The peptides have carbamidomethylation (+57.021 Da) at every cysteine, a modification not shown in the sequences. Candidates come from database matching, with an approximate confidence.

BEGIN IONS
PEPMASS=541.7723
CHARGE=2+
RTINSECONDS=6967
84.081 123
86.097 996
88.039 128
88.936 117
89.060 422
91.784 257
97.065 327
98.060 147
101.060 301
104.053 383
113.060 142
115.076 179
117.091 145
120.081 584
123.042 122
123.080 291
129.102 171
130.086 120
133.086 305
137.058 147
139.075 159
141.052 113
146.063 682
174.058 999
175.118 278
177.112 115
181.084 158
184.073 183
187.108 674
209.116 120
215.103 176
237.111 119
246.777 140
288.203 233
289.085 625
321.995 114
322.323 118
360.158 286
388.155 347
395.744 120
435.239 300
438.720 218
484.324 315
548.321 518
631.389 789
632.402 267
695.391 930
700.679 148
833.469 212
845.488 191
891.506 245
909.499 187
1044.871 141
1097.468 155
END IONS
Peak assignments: 86.10 [imm(L/I)]; 88.04 [imm(D)]; 104.05 [imm(M)]; 120.08 [imm(F)]; 146.06 [a1]; 174.06 [b1]; 175.12 [y1]; 187.11 [internal DV-CO]; 215.10 [internal DV]; 288.20 [y2]; 289.09 [b2]; 360.16 [a3]; 388.16 [b3]; 435.24 [y3]; 484.32 [y4-CH4SO]; 548.32 [y4]; 631.39 [y5-CH4SO]; 695.39 [y5]; 845.49 [y7-CH4SO]; 909.50 [y7]
Rank 1: (ac)-MDVFLM(ox)IR [firm]
Modifications: acetylation on the N-terminus and oxidation on M6; Calculated monoisotopic mass: 1081.5300 Da; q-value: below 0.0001; Order not fixed by the main ion series: none

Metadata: Species sampled: Mus musculus. Recorded for this sample: material: retina; genotype: wild type; health: healthy; time: postnatal day 38; setting: dark rearing to postnatal day 28, then cyclic light rearing for 9 days; sex: female. Proteolytic enzyme: trypsin. Fragment spectra were generated by HCD and measured on Q Exactive.